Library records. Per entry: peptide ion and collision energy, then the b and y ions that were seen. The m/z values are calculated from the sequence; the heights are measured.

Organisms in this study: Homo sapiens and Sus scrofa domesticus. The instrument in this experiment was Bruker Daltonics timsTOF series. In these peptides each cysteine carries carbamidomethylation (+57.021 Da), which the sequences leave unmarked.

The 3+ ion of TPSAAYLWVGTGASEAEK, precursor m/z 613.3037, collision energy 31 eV
428.2140 100 b5
474.7353 52 y10^2+
476.2351 43 y4
563.2672 22 y5
591.2773 85 b6
634.3043 26 y6
691.3257 74 y7
704.3614 56 b7
792.3734 25 y8
849.3948 52 y9
890.4407 26 b8
948.4633 15 y10
989.5091 13 b9
1134.5426 25 y11

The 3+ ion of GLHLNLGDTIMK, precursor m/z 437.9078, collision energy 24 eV
278.1533 91 y2
308.1717 44 b3
410.7192 100 b8^2+
421.2558 89 b4
492.2850 23 y4
535.2987 70 b5
607.3120 92 y5
648.3828 70 b6
664.3334 77 y6
921.4789 37 b9

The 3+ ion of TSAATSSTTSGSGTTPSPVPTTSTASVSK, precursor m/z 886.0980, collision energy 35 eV
331.1612 41 b4
489.7588 100 y10^2+
587.8193 65 y12^2+
679.8618 76 y14^2+
808.3683 34 b9
978.5102 19 y10
1039.4539 37 b12
1163.5664 19 y25^2+
1174.6313 37 y12
1358.7162 8 y14
1617.8330 8 y17

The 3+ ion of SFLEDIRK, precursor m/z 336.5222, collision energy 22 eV
303.2139 43 y2
387.2294 61 y6^2+
416.2980 100 y3
460.7636 26 y7^2+
477.2344 8 b4
531.3250 83 y4
660.3675 57 y5
773.4516 29 y6